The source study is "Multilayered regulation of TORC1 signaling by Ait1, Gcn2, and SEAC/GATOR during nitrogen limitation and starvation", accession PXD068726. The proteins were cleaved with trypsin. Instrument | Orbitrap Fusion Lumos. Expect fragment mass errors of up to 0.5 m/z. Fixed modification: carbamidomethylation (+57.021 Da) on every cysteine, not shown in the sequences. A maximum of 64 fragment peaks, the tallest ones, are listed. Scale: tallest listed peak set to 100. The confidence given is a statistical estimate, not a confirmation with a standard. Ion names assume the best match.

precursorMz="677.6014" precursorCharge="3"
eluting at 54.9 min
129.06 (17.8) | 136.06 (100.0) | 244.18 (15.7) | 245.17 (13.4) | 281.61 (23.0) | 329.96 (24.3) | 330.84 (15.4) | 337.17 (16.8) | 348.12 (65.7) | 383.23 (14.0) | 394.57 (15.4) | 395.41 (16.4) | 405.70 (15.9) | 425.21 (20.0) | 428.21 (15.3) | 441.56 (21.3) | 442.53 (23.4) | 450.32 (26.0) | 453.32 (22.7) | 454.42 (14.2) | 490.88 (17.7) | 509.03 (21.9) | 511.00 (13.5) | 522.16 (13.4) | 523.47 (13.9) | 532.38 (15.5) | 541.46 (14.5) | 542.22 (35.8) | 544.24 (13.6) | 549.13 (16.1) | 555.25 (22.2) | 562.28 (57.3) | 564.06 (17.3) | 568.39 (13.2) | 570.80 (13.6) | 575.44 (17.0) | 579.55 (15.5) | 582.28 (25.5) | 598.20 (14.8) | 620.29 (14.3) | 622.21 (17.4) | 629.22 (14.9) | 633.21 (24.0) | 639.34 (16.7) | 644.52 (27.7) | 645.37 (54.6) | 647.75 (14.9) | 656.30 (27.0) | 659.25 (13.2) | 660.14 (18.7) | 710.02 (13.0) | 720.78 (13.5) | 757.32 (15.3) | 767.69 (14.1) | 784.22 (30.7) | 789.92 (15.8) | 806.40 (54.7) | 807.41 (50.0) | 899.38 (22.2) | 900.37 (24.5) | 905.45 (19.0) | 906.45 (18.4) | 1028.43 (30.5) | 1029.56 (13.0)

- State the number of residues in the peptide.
  16 amino acid residues.

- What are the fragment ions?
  [(425.21, "y(3) +YSR"), (562.28, "y(4) +H"), (806.40, "y(6) +ED"), (905.45, "y(7) +V"), (453.32, "y(7)^2+"), (575.44, "y(9)^2+ +DE"), (639.34, "y(10)^2+ +Q"), (244.18, "y(2)-18"), (383.23, "b(3)-18"), (656.30, "b(6)-98"), (784.22, "b(7)-98"), (899.38, "b(8)-98"), (450.32, "b(8)-98^2+"), (1028.43, "b(9)-98"), (129.06, "a(1)"), (544.24, "y(4)-18 or y(13)^3+"), (564.06, "b(9)^2+ or b(10)-98^2+"), (645.37, "p-98^3+"), (136.06, "immonium Y"), (1029.56, "b(9)-98 iso1")]

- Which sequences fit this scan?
  REDES(ph)GQDEVEDHYSR
Probability correct: 99%